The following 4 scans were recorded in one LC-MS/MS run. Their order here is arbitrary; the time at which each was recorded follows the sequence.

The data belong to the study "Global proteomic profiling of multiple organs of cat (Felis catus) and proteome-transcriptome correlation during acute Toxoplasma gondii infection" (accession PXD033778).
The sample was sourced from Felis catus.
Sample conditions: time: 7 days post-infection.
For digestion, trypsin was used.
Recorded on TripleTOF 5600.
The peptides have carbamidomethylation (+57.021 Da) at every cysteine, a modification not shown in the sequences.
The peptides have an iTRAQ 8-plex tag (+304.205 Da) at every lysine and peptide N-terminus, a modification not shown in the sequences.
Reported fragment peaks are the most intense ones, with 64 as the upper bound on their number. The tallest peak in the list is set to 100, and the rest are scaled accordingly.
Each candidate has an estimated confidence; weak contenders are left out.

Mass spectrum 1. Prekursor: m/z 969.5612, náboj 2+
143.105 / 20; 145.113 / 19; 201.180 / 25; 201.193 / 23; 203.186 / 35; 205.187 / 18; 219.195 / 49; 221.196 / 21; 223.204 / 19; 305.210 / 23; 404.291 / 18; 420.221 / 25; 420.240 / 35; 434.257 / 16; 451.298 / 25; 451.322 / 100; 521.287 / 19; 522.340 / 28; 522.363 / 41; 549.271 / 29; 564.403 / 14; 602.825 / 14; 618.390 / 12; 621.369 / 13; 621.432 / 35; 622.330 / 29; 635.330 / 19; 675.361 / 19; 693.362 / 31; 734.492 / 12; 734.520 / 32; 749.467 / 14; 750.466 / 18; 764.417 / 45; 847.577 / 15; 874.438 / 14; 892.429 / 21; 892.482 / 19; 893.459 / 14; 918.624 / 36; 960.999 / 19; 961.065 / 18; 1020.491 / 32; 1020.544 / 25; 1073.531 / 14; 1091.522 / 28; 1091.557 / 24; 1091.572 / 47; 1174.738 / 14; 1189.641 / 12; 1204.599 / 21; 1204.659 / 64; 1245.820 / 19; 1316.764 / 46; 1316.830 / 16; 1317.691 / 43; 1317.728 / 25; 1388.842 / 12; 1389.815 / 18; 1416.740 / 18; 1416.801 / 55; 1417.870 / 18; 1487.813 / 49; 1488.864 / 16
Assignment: DTTAAQQALLVAK [90%]
Fragment matches: b1 at 420.240, y6-NH3^2+ at 451.298, y1 at 451.322, b2 at 521.287, y2 at 522.363, y3 at 621.432, b3 at 622.330, b4-H2O at 675.361, b4 at 693.362, y4 at 734.520, b5 at 764.417, y5 at 847.577, b6 at 892.482, y6 at 918.624, precursor-NH3^2+ at 961.065, b7 at 1020.544, b8 at 1091.557, y8 at 1174.738, b9 at 1204.659, y10 at 1316.830, b10 at 1317.728, b11 at 1416.801, y11 at 1417.870, b12 at 1487.813
Retention time: 30.6 min

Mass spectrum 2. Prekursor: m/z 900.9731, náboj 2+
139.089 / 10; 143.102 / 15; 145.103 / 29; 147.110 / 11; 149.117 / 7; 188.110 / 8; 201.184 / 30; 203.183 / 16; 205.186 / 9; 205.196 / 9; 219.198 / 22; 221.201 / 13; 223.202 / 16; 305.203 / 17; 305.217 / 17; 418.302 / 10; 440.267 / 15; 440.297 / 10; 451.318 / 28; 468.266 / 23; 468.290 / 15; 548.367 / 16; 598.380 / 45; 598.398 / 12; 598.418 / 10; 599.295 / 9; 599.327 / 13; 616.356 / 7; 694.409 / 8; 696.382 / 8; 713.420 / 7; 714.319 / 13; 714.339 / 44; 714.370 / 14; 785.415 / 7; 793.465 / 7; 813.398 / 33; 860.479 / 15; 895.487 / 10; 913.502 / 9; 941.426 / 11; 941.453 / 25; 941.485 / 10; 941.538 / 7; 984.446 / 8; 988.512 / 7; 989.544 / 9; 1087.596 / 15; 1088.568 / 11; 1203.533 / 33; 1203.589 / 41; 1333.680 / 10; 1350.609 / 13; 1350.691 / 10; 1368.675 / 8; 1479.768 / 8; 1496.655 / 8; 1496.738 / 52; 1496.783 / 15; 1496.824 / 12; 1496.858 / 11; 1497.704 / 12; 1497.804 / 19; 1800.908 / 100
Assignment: YMDVQFDFK [90%]; alternatively YMDINFDFK [10%]
More than one peptide fits the precursor and some of the fragments.
Fragment matches, assuming the first: y1 at 451.318, y2 at 598.380, b2 at 599.327, y3-NH3 at 696.382, y3 at 713.420, b3 at 714.339, a4 at 785.415, b4 at 813.398, y4 at 860.479, b5 at 941.485, y6 at 1087.596, b7 at 1203.589, y8 at 1333.680, b8 at 1350.609
Retention time: 40.8 min

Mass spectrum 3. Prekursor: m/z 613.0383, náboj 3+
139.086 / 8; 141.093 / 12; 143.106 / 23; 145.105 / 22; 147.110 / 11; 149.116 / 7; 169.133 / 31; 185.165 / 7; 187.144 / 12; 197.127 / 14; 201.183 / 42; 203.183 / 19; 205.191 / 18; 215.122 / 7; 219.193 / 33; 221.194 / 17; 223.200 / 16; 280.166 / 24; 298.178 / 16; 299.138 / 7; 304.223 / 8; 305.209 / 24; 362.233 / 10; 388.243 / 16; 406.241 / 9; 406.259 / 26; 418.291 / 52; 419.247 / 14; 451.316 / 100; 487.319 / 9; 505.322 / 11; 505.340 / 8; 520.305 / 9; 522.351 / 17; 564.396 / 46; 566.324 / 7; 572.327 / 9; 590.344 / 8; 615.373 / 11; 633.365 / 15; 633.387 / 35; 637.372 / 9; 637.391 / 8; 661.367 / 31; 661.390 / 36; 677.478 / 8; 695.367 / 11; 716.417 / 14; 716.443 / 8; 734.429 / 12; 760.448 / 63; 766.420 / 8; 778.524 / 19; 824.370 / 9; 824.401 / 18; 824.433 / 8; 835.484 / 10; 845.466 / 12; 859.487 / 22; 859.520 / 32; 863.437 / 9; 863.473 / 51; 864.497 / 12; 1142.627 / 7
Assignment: LSQTEPVTLIK [99%]
Fragment matches: whole tag at 305.209, b1 at 418.291, y1 at 451.316, b2-H2O at 487.319, b2 at 505.322, y2 at 564.396, b3-H2O at 615.373, b3 at 633.387, y3 at 677.478, b4-H2O at 716.417, b4 at 734.429, y4 at 778.524, b5-H2O at 845.466, b5 at 863.473, b8-H2O at 1142.627
Retention time: 32.8 min

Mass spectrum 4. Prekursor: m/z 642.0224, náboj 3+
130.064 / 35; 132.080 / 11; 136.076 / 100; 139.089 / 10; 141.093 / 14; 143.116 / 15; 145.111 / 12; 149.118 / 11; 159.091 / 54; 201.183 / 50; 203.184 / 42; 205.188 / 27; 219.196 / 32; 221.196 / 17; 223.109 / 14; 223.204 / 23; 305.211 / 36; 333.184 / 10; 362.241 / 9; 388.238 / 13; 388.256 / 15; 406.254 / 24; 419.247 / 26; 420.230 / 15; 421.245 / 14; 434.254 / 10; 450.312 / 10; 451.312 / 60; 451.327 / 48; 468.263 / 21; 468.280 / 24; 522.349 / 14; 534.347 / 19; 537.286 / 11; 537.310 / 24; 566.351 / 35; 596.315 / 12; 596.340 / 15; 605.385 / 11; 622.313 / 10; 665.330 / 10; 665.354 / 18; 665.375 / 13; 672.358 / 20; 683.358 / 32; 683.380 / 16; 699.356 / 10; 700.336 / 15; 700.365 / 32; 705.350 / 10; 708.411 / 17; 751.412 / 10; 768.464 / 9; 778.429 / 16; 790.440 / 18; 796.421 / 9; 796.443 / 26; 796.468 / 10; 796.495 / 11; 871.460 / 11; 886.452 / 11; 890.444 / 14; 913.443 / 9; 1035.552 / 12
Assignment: YQSLVASYGEAK [99%]
Fragment matches: imm. Y at 136.076, whole tag at 305.211, y1 at 451.312, y2 at 522.349, b3-H2O at 665.354, b3 at 683.358, y4 at 708.411, b4-H2O at 778.429, b4 at 796.443, b7-H2O at 1035.552
Retention time: 33.6 min